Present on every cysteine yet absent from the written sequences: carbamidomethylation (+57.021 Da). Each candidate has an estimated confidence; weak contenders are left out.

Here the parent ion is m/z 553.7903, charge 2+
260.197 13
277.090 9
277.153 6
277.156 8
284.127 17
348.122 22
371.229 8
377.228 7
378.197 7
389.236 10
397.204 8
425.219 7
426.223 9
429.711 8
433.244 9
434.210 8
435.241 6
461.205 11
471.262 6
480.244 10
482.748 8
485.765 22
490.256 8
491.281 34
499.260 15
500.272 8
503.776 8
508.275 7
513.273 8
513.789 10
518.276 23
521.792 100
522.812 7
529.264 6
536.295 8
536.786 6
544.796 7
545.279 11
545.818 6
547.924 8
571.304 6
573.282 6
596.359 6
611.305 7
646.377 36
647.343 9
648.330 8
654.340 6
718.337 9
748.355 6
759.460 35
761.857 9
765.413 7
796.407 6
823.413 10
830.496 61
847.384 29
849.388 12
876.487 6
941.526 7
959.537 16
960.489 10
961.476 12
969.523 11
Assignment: M[Oxidation]EALKEELK (99%)
Chemical formula: C47H83N11O17S
Monoisotopic mass: 1105.5689 Da
Precursor error: -2.6 ppm
Matched intensity: 51%
Bonds covered: 7 of 8
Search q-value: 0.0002
Source protein: Acyl carrier protein (acpP_3, A0A1G5BTA0)
Order not fixed by the main ion series: L8-K9
Fragment ions: 260.197 [y2 +LK]; 389.236 [y3 +E]; 518.276 [y4 +E]; 646.377 [y5 +K]; 759.460 [y6 +L]; 830.496 [y7 +A]; 959.537 [y8 +E]; 277.090 [b2 +M[Oxidation]E]; 348.122 [b3 +A]; 461.205 [b4 +L]; 718.337 [b6 +KE]; 847.384 [b7 +E]; 371.229 [y3-H2O]; 500.272 [y4-H2O]; 941.526 [y8-H2O]; 471.262 [y8-H2O 2+]; 654.340 [b6-CH4SO]; 521.792 [prec-CH4SO 2+]; 545.279 [prec-NH3 2+]

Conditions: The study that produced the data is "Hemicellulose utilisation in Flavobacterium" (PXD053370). The sample was taken from Flavobacterium sp. F52. Recorded for this sample: material: whole cells; medium: minimal A medium with glucose. Protease for the digest: trypsin. MS instrument: Orbitrap Fusion.